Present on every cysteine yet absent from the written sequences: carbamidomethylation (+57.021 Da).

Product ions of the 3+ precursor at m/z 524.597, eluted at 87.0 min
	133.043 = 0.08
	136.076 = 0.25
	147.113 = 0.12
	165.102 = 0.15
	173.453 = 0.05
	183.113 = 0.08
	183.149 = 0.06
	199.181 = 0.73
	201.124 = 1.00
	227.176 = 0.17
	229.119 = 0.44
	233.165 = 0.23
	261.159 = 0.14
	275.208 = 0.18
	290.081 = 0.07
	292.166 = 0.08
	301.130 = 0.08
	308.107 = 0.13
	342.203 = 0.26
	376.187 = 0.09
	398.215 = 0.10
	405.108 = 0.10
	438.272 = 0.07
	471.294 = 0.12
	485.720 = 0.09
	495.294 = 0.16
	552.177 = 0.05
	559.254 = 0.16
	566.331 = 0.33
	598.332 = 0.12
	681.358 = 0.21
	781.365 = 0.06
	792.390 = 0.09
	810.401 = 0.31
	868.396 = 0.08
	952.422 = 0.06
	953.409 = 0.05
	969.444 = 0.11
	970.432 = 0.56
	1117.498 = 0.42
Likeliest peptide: LLDIFCEDAGYKK
Confidence: 0.99
Close rivals: nothing close
PTMs: only the fixed ones; Molecular formula: C71H110N16O22S; Monoisotopic mass: 1570.7701 Da; Source protein: Amidinotransferase (HMPREF0397_0388, D5RB03); Organism: Fusobacterium nucleatum; Measured neutral mass: 1570.769 Da; Order taken from the database: none
Ion assignments: C(cam) immonium (133.043) | Y immonium (136.076) | y1 (147.113) | a2 (199.181) | int(LD-CO) (201.124) | b2 (227.176) | int(LD) (229.119) | int(IF-CO) (233.165) | int(IF) (261.159) | y2 (275.208) | int(CE) (290.081) | int(YK) (292.166) | int(FC) (308.107) | b3 (342.203) | int(DIF) (376.187) | int(CED) (405.108) | y3 (438.272) | y8++ (485.720) | y4 (495.294) | int(FCED) (552.177) | y9++ (559.254) | y5 (566.331) | y6 (681.358) | y7-H2O (792.390) | y7 (810.401) | y8-H2O (952.422) | y8-NH3 (953.409) | y8 (970.432) | y9 (1117.498)

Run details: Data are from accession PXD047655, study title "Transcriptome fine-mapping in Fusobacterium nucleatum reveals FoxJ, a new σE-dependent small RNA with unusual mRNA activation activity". Material from Fusobacterium nucleatum subsp. nucleatum ATCC 23726 was analysed. The sample: strain: ATCC 23726; material: cells; genome: NZ_CP028109.1. Digestion of the proteins employed trypsin. Spectra were acquired by HCD fragmentation; the instrument was Orbitrap Fusion.